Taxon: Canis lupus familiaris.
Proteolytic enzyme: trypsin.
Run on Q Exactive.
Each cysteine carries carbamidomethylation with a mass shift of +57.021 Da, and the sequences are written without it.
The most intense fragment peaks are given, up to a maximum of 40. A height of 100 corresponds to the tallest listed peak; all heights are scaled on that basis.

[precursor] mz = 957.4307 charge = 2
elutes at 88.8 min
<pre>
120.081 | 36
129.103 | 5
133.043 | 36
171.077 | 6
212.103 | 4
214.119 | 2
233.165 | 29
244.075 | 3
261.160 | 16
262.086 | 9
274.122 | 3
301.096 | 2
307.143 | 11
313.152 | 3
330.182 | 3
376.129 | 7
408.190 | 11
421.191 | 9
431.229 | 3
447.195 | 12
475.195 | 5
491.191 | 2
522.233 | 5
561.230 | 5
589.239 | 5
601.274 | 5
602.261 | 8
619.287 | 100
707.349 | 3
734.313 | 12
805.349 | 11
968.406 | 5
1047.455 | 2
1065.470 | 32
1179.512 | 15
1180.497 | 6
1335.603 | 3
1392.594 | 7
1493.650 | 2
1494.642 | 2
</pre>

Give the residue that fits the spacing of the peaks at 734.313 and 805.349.
The gap equals 71.036 and corresponds to alanine (A), which has a residue mass of 71.037.

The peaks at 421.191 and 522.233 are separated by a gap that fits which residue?
Observed difference: 101.042. Matching residue: threonine (T). Residue mass: 101.048.

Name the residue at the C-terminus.
Lysine (K)

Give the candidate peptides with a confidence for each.
FLCTGGVNPYADPNTCK
Confidence: 99%

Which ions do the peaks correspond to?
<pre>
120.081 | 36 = imm F
129.103 | 5 = y1-H2O
133.043 | 36 = imm C(cam)
171.077 | 6 = unknown
212.103 | 4 = NP internal
214.119 | 2 = VN internal
233.165 | 29 = a2
244.075 | 3 = CT-H2O internal
261.160 | 16 = b2
262.086 | 9 = CT internal
274.122 | 3 = LC internal
301.096 | 2 = unknown
307.143 | 11 = y2
313.152 | 3 = PNT internal
330.182 | 3 = unknown
376.129 | 7 = NTC internal
408.190 | 11 = y3
421.191 | 9 = b3
431.229 | 3 = unknown
447.195 | 12 = unknown
475.195 | 5 = unknown
491.191 | 2 = unknown
522.233 | 5 = b4
561.230 | 5 = unknown
589.239 | 5 = unknown
601.274 | 5 = y5-H2O
602.261 | 8 = y5-NH3
619.287 | 100 = y5
707.349 | 3 = unknown
734.313 | 12 = y6
805.349 | 11 = y7
968.406 | 5 = y8
1047.455 | 2 = y9-H2O
1065.470 | 32 = y9
1179.512 | 15 = y10
1180.497 | 6 = unknown
1335.603 | 3 = y12
1392.594 | 7 = y13
1493.650 | 2 = y14
1494.642 | 2 = y14 isotope
</pre>

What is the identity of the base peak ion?
m/z 619.287 is y5: the last 5 residues (PNTCK), charge 1+.

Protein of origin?
Complement factor B (CFB, A0A8C0RS56), residues 713 to 729.

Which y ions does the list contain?
y2, y3, y5, y6, y7, y8, y9, y10, y12, y13 and y14.

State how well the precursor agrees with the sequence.
The calculated value is m/z 957.4297, and the resulting error is +1.1 ppm.